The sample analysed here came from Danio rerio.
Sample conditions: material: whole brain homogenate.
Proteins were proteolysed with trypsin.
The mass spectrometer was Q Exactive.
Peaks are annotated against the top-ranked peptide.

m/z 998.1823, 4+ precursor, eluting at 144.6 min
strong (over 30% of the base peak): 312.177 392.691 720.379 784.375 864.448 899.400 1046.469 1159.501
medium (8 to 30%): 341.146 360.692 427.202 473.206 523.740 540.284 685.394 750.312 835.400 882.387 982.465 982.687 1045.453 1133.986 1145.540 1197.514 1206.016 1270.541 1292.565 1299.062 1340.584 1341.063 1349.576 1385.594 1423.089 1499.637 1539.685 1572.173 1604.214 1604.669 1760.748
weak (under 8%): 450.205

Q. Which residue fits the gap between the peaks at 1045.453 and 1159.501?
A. That is a gap of 114.048, so it matches asparagine (N) (residue mass 114.043).

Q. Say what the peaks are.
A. 312.177 y2, 341.146 internal NPE, 360.692 y6-CH4SO^2, 392.691 y6^2, 427.202 y3, 450.205 y7^2, 473.206 internal DPM(ox)L, 523.740 y8^2, 540.284 y4, 720.379 y6-CH4SO, 750.312 b13^2, 784.375 y6, 835.400 y7-CH4SO, 882.387 b8, 899.400 y7, 982.465 y8-CH4SO, 1045.453 b9, 1046.469 y8, 1133.986 b19^2, 1145.540 y9, 1159.501 b10, 1197.514 y20^2, 1206.016 b21^2, 1270.541 b22^2, 1292.565 y10, 1341.063 b24-NH3^2, 1349.576 b24^2, 1385.594 b12, 1423.089 b25^2, 1499.637 b13

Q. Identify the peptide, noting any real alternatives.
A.
#1 DERPTGPEYNPENPYHQNQGSEGTM(ox)VFDPM(ox)LDHR: 0.99